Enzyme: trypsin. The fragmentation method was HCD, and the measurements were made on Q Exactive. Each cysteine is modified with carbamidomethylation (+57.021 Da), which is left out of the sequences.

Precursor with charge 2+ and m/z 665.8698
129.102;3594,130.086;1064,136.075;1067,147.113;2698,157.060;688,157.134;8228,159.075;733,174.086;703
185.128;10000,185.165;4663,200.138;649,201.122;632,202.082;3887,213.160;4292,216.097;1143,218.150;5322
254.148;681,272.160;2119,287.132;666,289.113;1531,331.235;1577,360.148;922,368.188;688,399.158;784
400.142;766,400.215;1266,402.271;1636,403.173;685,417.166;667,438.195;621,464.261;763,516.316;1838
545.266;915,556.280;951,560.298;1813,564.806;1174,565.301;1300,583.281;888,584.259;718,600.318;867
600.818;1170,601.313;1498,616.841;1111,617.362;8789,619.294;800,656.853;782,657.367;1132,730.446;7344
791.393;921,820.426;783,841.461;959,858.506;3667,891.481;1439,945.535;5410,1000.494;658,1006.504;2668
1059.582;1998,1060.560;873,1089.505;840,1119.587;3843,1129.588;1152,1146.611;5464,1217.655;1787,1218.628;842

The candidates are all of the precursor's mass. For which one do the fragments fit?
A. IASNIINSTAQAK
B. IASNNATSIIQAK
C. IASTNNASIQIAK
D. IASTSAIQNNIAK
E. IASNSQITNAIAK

It is E, IASNSQITNAIAK.

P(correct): 99%
Interpreted peaks: y_1-H2O (129.102), y_1-NH3 (130.086), y_1 (147.113), a_2 (157.134), int(AS) (159.075), int(SN-CO) (174.086), b_2 (185.128), y_2-H2O (200.138), y_2-NH3 (201.122), int(SN) (202.082), int(SQ) (216.097), y_2 (218.150), b_3-H2O (254.148), b_3 (272.160), int(SNS) (289.113), y_3 (331.235), y_4 (402.271), y_5 (516.316), y_11-H2O^2 (564.806), y_11-NH3^2 (565.301), b_6-H2O (583.281), y_12-H2O^2 (600.318), y_12-NH3^2 (600.818), y_6 (617.362), y_7 (730.446), y_8 (858.506), y_9 (945.535), y_10 (1059.582), y_11-NH3 (1129.588), y_11 (1146.611), y_12 (1217.655)